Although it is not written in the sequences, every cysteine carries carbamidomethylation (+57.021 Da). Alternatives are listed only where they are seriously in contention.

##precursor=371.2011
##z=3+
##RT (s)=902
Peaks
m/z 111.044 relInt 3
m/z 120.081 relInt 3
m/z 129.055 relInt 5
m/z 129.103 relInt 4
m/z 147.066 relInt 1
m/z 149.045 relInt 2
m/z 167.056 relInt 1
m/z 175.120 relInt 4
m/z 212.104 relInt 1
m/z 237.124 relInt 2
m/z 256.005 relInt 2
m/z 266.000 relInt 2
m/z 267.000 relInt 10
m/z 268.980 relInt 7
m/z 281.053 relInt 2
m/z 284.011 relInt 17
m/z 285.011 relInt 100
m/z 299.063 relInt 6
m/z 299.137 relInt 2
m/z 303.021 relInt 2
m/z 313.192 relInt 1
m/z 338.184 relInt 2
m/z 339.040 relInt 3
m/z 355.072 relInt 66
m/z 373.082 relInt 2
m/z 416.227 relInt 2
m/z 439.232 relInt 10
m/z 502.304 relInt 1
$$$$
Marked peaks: 439.23 [y(3)+], 175.12 [y(1)+], 120.08 [imm F], 338.18 [y(2)+]
Proposed sequence: FKPNSVTYR
Probability: 90%
Mods: none; Formula: C51H78N14O14; Matched intensity: 7%; Bond coverage: 3 of 8; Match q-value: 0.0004; Protein match: ATP-dependent RNA helicase DHX30 (DHX30, Q7L2E3); Protein positions: 1041-1049; Stretches of unproven order: F1-V6

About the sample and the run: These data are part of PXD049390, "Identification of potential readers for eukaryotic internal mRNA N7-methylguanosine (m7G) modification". Species of origin: Homo sapiens. Sample details: strain: HepG2; material: cell lysate; extract: biotinylated RNA probe streptavidin pull-down; fraction: gel band 03. The digesting enzyme was trypsin. The instrument used was Orbitrap Fusion Lumos.